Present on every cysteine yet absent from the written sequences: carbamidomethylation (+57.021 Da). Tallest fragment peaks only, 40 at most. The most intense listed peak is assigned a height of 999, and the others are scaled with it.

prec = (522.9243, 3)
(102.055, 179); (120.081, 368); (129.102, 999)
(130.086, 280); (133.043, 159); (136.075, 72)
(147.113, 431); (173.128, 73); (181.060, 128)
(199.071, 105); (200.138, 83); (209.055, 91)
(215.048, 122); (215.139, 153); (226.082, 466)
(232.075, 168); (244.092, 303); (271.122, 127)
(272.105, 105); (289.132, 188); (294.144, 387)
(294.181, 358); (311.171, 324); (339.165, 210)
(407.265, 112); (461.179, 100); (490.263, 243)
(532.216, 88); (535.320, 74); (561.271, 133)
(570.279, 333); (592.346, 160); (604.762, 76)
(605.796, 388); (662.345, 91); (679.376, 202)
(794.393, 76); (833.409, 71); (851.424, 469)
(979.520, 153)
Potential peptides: {"ENIACKGDSGGALFK": "99%"}
PTMs: only the fixed ones
Chemical formula: C66H107N19O23S
Share of listed intensity explained: 77%
Bonds covered: 11 of 14
From protein: C3/C5 convertase (LOC106563698, A0A1S3L2E5)
Measured neutral mass: 1565.751 Da
Matched peaks:
147.113,y1
294.181,y2
407.265,y3
535.320,y5
592.346,y6
679.376,y7
851.424,y9
979.520,y10
490.263,y10 2+
570.279,y11 2+
605.796,y12 2+
662.345,y13 2+
244.092,b2
129.102,y1-H2O
130.086,y1-NH3
833.409,y9-H2O
561.271,y11-H2O 2+
226.082,b2-H2O
339.165,b3-H2O
102.055,a1
232.075,int AC
289.132,int CK
461.179,int CKGD
120.081,immonium F
133.043,immonium C(cam)

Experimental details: The sample is from Salmo salar. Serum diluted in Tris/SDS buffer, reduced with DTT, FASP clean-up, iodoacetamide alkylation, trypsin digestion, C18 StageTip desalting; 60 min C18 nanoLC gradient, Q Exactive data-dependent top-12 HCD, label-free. Experimental condition: material: blood serum. The peptides result from digestion with trypsin. Data were collected with HCD fragmentation on Q Exactive.